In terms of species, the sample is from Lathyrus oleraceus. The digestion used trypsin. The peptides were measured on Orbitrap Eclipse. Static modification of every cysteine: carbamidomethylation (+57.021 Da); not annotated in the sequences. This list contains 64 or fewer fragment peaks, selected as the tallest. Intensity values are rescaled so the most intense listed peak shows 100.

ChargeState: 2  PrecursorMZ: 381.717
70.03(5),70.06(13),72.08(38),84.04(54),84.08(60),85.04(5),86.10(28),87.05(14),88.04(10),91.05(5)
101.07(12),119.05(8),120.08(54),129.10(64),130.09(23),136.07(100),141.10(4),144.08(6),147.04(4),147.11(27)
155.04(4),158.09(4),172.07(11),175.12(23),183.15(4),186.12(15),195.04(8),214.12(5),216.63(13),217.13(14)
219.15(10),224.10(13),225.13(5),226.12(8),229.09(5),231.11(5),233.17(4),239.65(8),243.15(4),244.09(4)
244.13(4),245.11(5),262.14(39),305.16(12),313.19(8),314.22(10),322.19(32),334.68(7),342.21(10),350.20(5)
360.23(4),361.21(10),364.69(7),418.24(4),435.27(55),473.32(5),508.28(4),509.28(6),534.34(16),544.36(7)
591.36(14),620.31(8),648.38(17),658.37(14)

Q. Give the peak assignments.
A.
| m/z | ion |
|---|---|
| 72.08 | V immonium |
| 86.10 | L/I immonium |
| 87.05 | a(1) |
| 120.08 | F immonium |
| 144.08 | a(2) |
| 155.04 | b(2)-NH3 |
| 158.09 | y(1)-NH3 |
| 172.07 | b(2) |
| 175.12 | y(1) |
| 214.12 | internal-GGV |
| 229.09 | b(3) |
| 305.16 | y(2)-NH3 |
| 322.19 | y(2) |
| 418.24 | y(3)-NH3 |
| 435.27 | y(3) |
| 534.34 | y(4) |
| 591.36 | y(5) |
| 648.38 | y(6) |

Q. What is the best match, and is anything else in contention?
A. NGGVLFR
Assignment confidence: 99%
Looks chimeric with: GKGVYQFVDK, charge 3, m/z 380.87; its peaks: y(1) 147.11, b(2) 186.12, b(3) 243.15, y(2) 262.14, b(4) 342.21, y(3) 361.21, y(4) 508.28